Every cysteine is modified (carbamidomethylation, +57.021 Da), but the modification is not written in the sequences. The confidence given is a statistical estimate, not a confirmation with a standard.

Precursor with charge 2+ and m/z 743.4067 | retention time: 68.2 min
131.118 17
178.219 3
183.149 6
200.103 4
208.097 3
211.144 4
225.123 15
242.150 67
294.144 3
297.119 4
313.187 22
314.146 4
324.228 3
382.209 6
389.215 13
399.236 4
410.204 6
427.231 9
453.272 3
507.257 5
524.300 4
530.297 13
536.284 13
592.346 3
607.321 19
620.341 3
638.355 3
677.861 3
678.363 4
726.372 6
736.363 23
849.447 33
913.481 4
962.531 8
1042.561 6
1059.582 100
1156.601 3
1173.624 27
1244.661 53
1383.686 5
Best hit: LQANPILEAFGNAK (confidence 80%); alternatively IQANPLLEAFGNAK (confidence 20%)
The I/L forms fit the peaks equally well.
Peak annotations, assuming the first: 183.149 internal PI-CO | 200.103 internal QA | 211.144 internal PI | 225.123 b2-NH3 | 242.150 b2 | 313.187 b3 | 314.146 internal QAN | 324.228 internal PIL | 389.215 y4 | 399.236 a4 | 410.204 b4-NH3 | 427.231 b4 | 453.272 internal PILE | 507.257 b5-NH3 | 530.297 y10++ | 536.284 y5 | 607.321 y6 | 620.341 b6-NH3 | 677.861 y13-H2O++ | 678.363 y13-H2O++ 13C | 736.363 y7 | 849.447 y8 | 962.531 y9 | 1042.561 y10-NH3 | 1059.582 y10 | 1156.601 y11-NH3 | 1173.624 y11 | 1244.661 y12

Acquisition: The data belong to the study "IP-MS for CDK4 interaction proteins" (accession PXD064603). The sample originates from Homo sapiens. Enzyme used for proteolysis: trypsin. Instrument: Orbitrap Fusion Lumos (fragmentation by HCD).